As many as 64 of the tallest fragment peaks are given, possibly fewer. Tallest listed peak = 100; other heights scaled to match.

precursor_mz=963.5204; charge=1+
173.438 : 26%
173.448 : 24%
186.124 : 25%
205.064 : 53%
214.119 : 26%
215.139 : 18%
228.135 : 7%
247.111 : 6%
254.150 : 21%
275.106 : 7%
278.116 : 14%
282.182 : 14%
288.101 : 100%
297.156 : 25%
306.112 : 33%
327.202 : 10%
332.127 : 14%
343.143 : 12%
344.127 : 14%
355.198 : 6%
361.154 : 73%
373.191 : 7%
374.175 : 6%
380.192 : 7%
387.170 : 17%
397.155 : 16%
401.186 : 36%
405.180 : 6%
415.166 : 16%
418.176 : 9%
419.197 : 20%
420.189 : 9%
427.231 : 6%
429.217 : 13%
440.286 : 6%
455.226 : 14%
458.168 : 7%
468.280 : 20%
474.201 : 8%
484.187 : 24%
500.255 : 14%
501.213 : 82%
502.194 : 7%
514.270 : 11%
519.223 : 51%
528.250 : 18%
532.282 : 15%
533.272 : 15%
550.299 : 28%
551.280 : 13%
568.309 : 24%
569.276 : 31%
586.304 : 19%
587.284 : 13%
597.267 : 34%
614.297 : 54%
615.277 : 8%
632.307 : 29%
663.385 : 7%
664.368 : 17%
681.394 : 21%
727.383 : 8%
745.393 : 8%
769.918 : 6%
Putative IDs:
- NVM[+15.9949]GTLLTV, 99%
Theoretical neutral mass: 962.5107 Da | Intensity explained: 48% | From protein: Integrator complex subunit 2 (INTS2, Q9H0H0) | Species: Homo sapiens
Fragment matches: 214.119 = b2 +NV | 361.154 = b3 +M[+15.9949] | 418.176 = b4 +G | 519.223 = b5 +T | 632.307 = b6 +L | 745.393 = b7 +L | 297.156 = b3-CH4SO | 455.226 = b5-CH4SO | 501.213 = b5-H2O | 502.194 = b5-NH3 | 568.309 = b6-CH4SO | 614.297 = b6-H2O | 615.277 = b6-NH3 | 681.394 = b7-CH4SO | 727.383 = b7-H2O | 186.124 = a2 | 288.101 = internal M[+15.9949]GT-H2O | 306.112 = internal M[+15.9949]GT | 405.180 = internal VM[+15.9949]GT | 419.197 = internal M[+15.9949]GTL

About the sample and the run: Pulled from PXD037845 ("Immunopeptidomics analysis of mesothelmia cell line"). Sampled organism(s): Homo sapiens. The peptides went into the measurement without being digested by a protease. Acquisition instrument: Orbitrap Fusion.